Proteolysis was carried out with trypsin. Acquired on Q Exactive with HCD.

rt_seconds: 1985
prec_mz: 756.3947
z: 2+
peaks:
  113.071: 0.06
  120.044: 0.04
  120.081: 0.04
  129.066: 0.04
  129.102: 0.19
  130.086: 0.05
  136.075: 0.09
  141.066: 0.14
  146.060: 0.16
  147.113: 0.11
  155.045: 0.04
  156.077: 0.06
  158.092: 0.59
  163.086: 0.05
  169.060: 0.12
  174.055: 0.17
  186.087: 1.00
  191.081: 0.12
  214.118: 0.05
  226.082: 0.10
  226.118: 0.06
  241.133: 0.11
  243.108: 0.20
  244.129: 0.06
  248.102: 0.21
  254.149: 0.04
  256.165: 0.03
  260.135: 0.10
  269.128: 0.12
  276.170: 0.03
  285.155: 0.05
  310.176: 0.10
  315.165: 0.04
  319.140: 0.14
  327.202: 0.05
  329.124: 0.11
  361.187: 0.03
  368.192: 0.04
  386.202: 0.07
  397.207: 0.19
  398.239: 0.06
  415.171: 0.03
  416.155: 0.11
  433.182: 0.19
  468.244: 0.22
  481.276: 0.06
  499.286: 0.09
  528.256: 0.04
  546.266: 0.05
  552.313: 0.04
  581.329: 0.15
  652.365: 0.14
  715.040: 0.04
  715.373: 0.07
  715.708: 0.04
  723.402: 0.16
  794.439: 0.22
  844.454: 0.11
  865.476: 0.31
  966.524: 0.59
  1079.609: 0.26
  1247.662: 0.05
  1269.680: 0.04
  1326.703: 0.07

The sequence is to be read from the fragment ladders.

The precursor m/z of 756.3947 at charge 2+ translates to a neutral mass of 1510.775 Da.

Starting from water plus a proton (19.018), the y series reads from the C-terminus:
y1 147.113: +128.095 = K
y2 310.176: +163.063 = Y
y3 397.207: +87.031 = S
y4 468.244: +71.037 = A
y5 581.329: +113.085 = L/I
y6 652.365: +71.036 = A
y7 723.402: +71.037 = A
y8 794.439: +71.037 = A
y9 865.476: +71.037 = A
y10 966.524: +101.048 = T
y11 1079.609: +113.085 = L/I
y12 1269.680: +190.071 = W(+3.99)
y13 1326.703: +57.023 = G
The last y ion falls 185.08 short of MH+, which corresponds to a gap that may be A + N, or G + Q (this step gives no order)

b series (read from the N-terminus; start 1.007, a proton):
b2 186.087: +185.080 = a gap that may be A + N, or G + Q (this step gives no order)
b3 243.108: +57.021 = G
b4 433.182: +190.074 = W(+3.99)
b5 546.266: +113.084 = L/I

Result: <gap 185.080>GW[Trp->Kynurenin]LTAAAALASYK, incomplete where a mass is shown. Each L may be isoleucine.

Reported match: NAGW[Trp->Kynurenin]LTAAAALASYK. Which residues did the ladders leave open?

185.080: NA, 185.080 by calculation
Its calculated mass is 1510.778 Da, and the precursor gives 1510.775.

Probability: 0.90
Marked peaks:
129.066: AG internal
129.102: y1-H2O+
130.086: y1-NH3+
136.075: immonium Y
147.113: y1+
158.092: a2+
169.060: b2-NH3+
186.087: b2+
214.118: AAA internal
226.082: b3-NH3+
226.118: TAA-H2O internal
243.108: b3+
244.129: TAA internal
248.102: GW[Trp->Kynurenin] internal
256.165: AAL internal
285.155: AAAA internal
310.176: y2+
315.165: TAAA internal
319.140: AGW[Trp->Kynurenin] internal
327.202: AAAL internal
361.187: GW[Trp->Kynurenin]L internal
397.207: y3+
415.171: b4-H2O+
416.155: b4-NH3+
433.182: b4+
468.244: y4+
528.256: b5-H2O+
546.266: b5+
581.329: y5+
652.365: y6+
723.402: y7+
794.439: y8+
865.476: y9+
966.524: y10+
1079.609: y11+
1269.680: y12+
1326.703: y13+